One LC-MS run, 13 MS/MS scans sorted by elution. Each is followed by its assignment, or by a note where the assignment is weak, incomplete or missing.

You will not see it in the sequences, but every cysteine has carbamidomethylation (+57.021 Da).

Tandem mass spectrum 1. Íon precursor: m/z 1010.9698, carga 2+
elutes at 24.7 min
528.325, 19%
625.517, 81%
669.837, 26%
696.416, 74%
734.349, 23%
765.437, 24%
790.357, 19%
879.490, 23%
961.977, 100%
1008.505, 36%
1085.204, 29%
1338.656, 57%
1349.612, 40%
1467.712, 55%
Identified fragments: 528.325: y5, 696.416: y7 +PA, 1349.612: y13, 765.437: y8-H3PO4, 879.490: y9-H3PO4, 1008.505: y10-H3PO4, 1338.656: y14-H3PO4, 669.837: y14-H3PO4^2+, 1467.712: y15-H3PO4, 734.349: y15-H3PO4^2+, 961.977: precursor-H3PO4^2+
Peptide matches:
* VNLEESSGVENS[Phospho]PAGARPK, 0.90

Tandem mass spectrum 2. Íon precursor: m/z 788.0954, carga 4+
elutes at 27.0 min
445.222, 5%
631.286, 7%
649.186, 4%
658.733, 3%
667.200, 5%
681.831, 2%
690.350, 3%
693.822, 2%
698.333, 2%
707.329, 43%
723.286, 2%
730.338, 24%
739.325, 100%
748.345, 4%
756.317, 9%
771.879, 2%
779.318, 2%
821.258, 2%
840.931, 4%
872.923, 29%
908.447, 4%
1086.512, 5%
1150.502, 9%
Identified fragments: 1150.502: y11, 681.831: y13^2+ +VI, 872.923: y17^2+, 908.447: y18^2+ +A, 667.200: b6, 821.258: b8 +PG, 771.879: y15-H2O^2+, 649.186: b6-H2O, 723.286: b8-H3PO4, 658.733: b14-H2O^2+
Peptide matches:
* SHMSGS[Phospho]PGPGGSNTAPSTPVIGGSDKPGM[Oxidation]EEK, 0.25
* S[Phospho]HMSGSPGPGGSNTAPSTPVIGGSDKPGM[Oxidation]EEK, 0.15
* SHMS[Phospho]GSPGPGGSNTAPSTPVIGGSDKPGM[Oxidation]EEK, 0.15
* something unlisted, 0.45
Positional isomers that this scan does not fully resolve.

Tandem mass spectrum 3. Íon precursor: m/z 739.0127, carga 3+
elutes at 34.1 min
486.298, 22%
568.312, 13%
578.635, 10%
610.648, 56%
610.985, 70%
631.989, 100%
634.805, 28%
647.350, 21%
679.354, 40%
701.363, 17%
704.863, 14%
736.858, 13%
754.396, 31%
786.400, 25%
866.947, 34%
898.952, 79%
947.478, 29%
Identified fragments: 679.354: y12^2+, 736.858: y13^2+ +D, 786.400: y14^2+ +V, 898.952: y16^2+ +PQ, 947.478: y17^2+ +P, 631.989: y17^3+, 647.350: y12-CH4SO^2+, 704.863: y13-CH4SO^2+, 754.396: y14-CH4SO^2+, 866.947: y16-CH4SO^2+
Peptide matches:
* S[Phospho]PGPPQVDGTPTM[Oxidation]SLERPPR, 0.90

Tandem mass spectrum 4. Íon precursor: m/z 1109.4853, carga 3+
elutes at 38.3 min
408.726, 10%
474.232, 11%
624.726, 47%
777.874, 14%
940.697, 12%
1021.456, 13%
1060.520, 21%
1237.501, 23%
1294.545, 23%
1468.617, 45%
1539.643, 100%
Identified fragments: 1021.456: y9, 1294.545: y12 +GSE, 1468.617: y14 +SS, 1539.643: y15 +A, 474.232: b5-H2O
Peptide matches:
* AAFTTPDHAPLS[Phospho]PQSSVASSGSEQTEEQGSSR, 0.30
* AAFTT[Phospho]PDHAPLSPQSSVASSGSEQTEEQGSSR, 0.15
* AAFT[Phospho]TPDHAPLSPQSSVASSGSEQTEEQGSSR, 0.05
* something unlisted, 0.50
Positional isomers that this scan does not fully resolve.

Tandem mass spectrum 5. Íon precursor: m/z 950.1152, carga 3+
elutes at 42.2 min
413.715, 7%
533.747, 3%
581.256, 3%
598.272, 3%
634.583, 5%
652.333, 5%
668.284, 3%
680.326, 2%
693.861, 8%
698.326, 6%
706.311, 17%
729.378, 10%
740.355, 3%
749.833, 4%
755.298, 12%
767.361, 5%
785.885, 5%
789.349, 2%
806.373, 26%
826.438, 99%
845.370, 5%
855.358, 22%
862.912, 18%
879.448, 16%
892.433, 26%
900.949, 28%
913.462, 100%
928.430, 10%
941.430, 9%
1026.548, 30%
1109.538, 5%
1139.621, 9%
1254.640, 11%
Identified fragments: 729.378: y6, 826.438: y7 +P, 413.715: y7^2+, 913.462: y8 +S, 1026.548: y9 +I, 1139.621: y10 +L, 1254.640: y11 +D, 855.358: b15^2+, 581.256: b10-NH3^2+, 698.326: b13-H3PO4^2+, 806.373: b15-H3PO4^2+, 862.912: b16-H3PO4^2+, 680.326: internal PPQEEV
Peptide matches:
* LS[Phospho]PHAFKTESGEETDLISPPQEEVK, 0.65
* LSPHAFKTES[Phospho]GEETDLISPPQEEVK, 0.15
* LSPHAFKT[Phospho]ESGEETDLISPPQEEVK, 0.10
Positional isomers that this scan does not fully resolve.

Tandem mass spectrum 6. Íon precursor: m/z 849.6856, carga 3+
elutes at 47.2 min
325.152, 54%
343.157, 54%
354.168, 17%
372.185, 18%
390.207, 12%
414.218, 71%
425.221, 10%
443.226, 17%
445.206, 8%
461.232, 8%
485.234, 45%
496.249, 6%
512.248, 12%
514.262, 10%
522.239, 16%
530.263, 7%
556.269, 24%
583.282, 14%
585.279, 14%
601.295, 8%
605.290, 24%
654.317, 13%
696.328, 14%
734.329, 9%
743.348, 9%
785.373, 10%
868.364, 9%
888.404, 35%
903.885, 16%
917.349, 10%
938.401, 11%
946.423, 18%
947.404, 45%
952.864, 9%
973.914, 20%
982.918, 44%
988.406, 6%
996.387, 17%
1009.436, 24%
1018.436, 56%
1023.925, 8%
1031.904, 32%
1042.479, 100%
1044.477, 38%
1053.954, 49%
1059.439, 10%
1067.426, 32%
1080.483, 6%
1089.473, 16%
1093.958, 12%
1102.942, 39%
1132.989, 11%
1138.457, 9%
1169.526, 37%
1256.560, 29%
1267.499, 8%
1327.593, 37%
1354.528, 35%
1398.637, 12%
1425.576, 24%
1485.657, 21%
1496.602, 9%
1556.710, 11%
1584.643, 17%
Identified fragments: 461.232: y5, 605.290: y7 +GS, 734.329: y8 +E, 888.404: y10 +PG, 1042.479: y12 +PG, 372.185: b5, 443.226: b6 +A, 514.262: b7 +A, 601.295: b8 +S, 530.263: y6-H2O, 425.221: b6-H2O, 496.249: b7-H2O, 583.282: b8-H2O, 654.317: b9-H2O
Peptide matches:
* AASAAAASAAAAS[Phospho]AASGS[Phospho]PGPGEGSAGGEK, 0.40
* AASAAAASAAAASAAS[Phospho]GS[Phospho]PGPGEGSAGGEK, 0.35
* AASAAAASAAAAS[Phospho]AAS[Phospho]GSPGPGEGSAGGEK, 0.10
* AASAAAAS[Phospho]AAAASAASGS[Phospho]PGPGEGSAGGEK, 0.05
Positional isomers that this scan does not fully resolve.

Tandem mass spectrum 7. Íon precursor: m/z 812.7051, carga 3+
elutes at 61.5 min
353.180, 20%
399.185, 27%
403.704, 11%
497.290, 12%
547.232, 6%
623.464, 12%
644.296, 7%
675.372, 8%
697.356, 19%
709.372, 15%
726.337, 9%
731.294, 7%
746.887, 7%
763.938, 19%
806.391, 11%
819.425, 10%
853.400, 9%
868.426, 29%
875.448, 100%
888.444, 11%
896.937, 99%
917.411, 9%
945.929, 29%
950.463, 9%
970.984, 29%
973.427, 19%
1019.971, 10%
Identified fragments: 497.290: y4, 709.372: y6 +PD, 973.427: y8 +PS[Phospho], 644.296: y12^2+, 853.400: y16^2+, 917.411: y18^2+ +GA, 945.929: y19^2+ +G, 399.185: b4, 875.448: y8-H3PO4, 697.356: y14-H3PO4^2+, 746.887: y15-H3PO4^2+, 868.426: y18-H3PO4^2+, 896.937: y19-H3PO4^2+
Peptide matches:
* [Gln->pyro-Glu]-QSSIFGGADVGFSGGIPS[Phospho]PDKGHR, 0.90

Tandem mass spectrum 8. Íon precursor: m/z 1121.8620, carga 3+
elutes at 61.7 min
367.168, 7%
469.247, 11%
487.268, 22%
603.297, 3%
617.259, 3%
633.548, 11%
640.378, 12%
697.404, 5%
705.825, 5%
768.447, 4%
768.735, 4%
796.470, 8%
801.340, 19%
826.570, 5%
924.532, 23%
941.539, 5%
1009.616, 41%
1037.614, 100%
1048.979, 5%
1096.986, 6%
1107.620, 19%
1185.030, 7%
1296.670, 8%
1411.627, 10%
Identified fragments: no ion series assigned
Peptide matches: no reliable match

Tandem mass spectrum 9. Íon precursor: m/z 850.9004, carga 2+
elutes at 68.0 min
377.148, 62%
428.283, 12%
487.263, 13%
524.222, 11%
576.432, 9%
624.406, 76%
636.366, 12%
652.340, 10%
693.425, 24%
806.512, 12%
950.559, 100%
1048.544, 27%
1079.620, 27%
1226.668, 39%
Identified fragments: 428.283: y4, 624.406: y6 +PV, 1048.544: y10, 377.148: b3 +NFD, 524.222: b4 +F, 693.425: y7-H3PO4, 806.512: y8-H3PO4, 487.263: y9-H2O^2+, 950.559: y10-H3PO4, 1079.620: y11-H3PO4, 1226.668: y12-H3PO4
Peptide matches:
* NFDFEGSLS[Phospho]PVIAPK, 0.98

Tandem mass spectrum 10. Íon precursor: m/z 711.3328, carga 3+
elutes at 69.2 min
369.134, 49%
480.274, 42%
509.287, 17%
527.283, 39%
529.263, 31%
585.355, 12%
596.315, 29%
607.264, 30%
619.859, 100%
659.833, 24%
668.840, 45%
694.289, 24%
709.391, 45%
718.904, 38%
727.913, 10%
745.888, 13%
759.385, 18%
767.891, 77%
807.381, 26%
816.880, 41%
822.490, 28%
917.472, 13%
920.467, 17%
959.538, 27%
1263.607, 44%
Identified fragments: 527.283: y5, 694.289: y6 +S[Phospho], 807.381: y7 +L, 920.467: y8 +L, 529.263: y9^2+ +H, 816.880: y14^2+, 509.287: y5-H2O, 596.315: y6-H3PO4, 709.391: y7-H3PO4, 822.490: y8-H3PO4, 959.538: y9-H3PO4, 480.274: y9-H3PO4^2+, 668.840: y12-H3PO4^2+, 767.891: y14-H3PO4^2+, 917.472: y17-H3PO4^2+, 369.134: b4-H2O
Peptide matches:
* EAGELPTS[Phospho]PLHLLS[Phospho]PGTPR, 0.60
* EAGELPTS[Phospho]PLHLLSPGT[Phospho]PR, 0.30
Positional isomers that this scan does not fully resolve.

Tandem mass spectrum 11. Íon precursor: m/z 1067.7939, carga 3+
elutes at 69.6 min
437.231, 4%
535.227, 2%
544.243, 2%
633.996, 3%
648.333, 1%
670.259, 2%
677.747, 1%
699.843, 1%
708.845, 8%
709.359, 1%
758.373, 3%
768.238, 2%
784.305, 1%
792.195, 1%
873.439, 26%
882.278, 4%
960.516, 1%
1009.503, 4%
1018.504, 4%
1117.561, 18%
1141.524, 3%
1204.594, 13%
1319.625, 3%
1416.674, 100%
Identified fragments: 648.333: y6, 873.439: y9 +PGA, 437.231: y9^2+, 1117.561: y11 +PF, 1204.594: y12 +S, 1319.625: y13 +D, 1416.674: y14 +P, 708.845: y14^2+, 758.373: y15^2+ +V, 768.238: b6, 882.278: b7 +N, 699.843: y14-H2O^2+, 670.259: b6-H3PO4, 784.305: b7-H3PO4, 544.243: internal PDSPF
Peptide matches:
* TCNS[Phospho]PQNSTDSVSDIVPDSPFPGALGSDTR, 0.80
* T[Phospho]CNSPQNSTDSVSDIVPDSPFPGALGSDTR, 0.05
Positional isomers that this scan does not fully resolve.

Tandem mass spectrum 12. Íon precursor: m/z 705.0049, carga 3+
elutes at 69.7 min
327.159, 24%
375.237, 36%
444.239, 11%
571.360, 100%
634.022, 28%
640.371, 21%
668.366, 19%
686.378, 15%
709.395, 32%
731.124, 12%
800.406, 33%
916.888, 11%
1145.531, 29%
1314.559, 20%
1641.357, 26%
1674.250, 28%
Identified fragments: 375.237: y3 +LSR, 571.360: y5 +PV, 1314.559: y13, 686.378: b7, 800.406: y7-H3PO4, 668.366: b7-H2O
Peptide matches:
* SGSIVELIAGGGSSCS[Phospho]PVLSR, 0.85
* something unlisted, 0.15

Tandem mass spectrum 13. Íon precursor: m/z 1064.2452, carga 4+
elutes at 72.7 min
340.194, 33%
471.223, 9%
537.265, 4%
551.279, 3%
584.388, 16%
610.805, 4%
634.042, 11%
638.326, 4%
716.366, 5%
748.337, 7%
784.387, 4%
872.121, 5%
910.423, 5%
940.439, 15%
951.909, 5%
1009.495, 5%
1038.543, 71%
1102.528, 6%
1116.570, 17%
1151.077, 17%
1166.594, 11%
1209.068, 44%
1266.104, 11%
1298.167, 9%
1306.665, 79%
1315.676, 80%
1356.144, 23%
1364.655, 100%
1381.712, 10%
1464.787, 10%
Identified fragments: 584.388: y5, 1166.594: y11, 1038.543: y19^2+, 1209.068: y22^2+ +SSS[Phospho], 1364.655: y25^2+ +PTL, 1116.570: y21-H3PO4^2+, 1315.676: y25-H3PO4^2+, 1356.144: y25-NH3^2+, 471.223: internal PIEM
Peptide matches:
* SSS[Phospho]PTSSLTQPIEMPTLSSS[Phospho]PTEERPTVGPGQQDNPLLK, 0.25
* SSSPTSS[Phospho]LTQPIEMPTLSSS[Phospho]PTEERPTVGPGQQDNPLLK, 0.05
* SSSPTS[Phospho]SLTQPIEMPTLSSS[Phospho]PTEERPTVGPGQQDNPLLK, 0.05
* SS[Phospho]SPTSSLTQPIEMPTLSSS[Phospho]PTEERPTVGPGQQDNPLLK, 0.05
* something unlisted, 0.60
Positional isomers that this scan does not fully resolve.

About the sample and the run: The sample was sourced from Homo sapiens. This study builds and validates an enrichment method, Response Marker Enrichment Analysis, for inferring the effects of drugs on cancer cells from proteomics data. In this phosphoproteomics set, three acute myeloid leukaemia cell lines (P31/FUJ, MV4-11, HL-60) were treated with cytarabine for 2, 6 or 24 hours or left as controls, in triplicate, to build compound activity marker signatures. Conditions of this sample: strain: MV4-11; material: acute myeloid leukaemia cell line cells; health: acute myeloid leukaemia; treatment: cytarabine; dose: 2 µM; time: 6 h; extract: phosphopeptide enrichment (TiO2). The peptides result from digestion with trypsin. Run on Q Exactive.